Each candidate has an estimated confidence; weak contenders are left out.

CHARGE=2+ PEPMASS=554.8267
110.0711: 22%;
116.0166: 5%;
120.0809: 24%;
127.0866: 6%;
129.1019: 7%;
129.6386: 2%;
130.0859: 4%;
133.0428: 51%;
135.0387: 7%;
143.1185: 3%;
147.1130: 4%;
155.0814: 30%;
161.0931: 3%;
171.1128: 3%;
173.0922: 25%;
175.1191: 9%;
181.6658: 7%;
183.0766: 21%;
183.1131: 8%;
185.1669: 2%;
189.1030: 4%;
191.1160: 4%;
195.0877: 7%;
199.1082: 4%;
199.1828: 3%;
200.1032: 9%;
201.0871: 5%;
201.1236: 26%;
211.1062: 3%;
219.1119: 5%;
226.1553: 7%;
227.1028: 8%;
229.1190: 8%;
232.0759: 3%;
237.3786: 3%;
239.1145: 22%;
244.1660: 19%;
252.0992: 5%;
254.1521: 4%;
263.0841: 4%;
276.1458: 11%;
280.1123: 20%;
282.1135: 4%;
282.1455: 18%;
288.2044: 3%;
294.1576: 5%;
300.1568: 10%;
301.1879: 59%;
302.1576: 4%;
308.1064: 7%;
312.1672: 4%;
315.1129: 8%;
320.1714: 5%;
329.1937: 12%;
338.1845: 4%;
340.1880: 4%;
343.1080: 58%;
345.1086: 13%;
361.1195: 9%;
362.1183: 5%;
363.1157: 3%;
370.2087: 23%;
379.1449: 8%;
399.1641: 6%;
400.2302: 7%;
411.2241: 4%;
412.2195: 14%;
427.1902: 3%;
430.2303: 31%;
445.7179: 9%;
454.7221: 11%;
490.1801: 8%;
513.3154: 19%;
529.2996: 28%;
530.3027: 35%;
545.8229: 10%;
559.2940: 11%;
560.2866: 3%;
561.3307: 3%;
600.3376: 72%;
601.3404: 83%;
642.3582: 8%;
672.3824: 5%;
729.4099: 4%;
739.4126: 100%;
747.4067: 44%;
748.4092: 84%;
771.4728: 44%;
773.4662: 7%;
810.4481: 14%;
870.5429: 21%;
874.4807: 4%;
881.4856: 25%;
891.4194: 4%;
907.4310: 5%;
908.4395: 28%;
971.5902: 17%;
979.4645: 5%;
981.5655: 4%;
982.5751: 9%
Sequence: HTVPLATTLR
Assignment confidence: 0.99
Modified residues: none; Intensity explained: 11%; Bonds covered: 6 of 9; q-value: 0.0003; Residues the ladder does not order: P4-L5, A6-T8
Assigned peaks:
ion	m/z
imm. H	110.0711
y1	175.1191
b2	239.1145
y2	288.2044
b3-H2O	320.1714
b3	338.1845
precursor-H2O++	545.8229
y5	561.3307
y7	771.4728
y8	870.5429
y9	971.5902
Probable second peptide in the scan: EAC[Carbamidomethyl]FAVEGPK (2+, m/z 554.26): y1 147.1130, b2 201.0871, y2 244.1660, y3 301.1879, b3 361.1195, y4 430.2303, y5 529.2996, y6 600.3376, y7 747.4067, y8 907.4310

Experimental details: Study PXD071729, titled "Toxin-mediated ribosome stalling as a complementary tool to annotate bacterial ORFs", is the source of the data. The sample was prepared from Mycobacterium tuberculosis H37Rv. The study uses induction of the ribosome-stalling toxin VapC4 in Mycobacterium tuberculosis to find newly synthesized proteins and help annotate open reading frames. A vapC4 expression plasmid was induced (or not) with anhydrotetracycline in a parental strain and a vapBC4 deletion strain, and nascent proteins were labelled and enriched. Protease for the digest: trypsin. The spectra were recorded on Orbitrap Eclipse.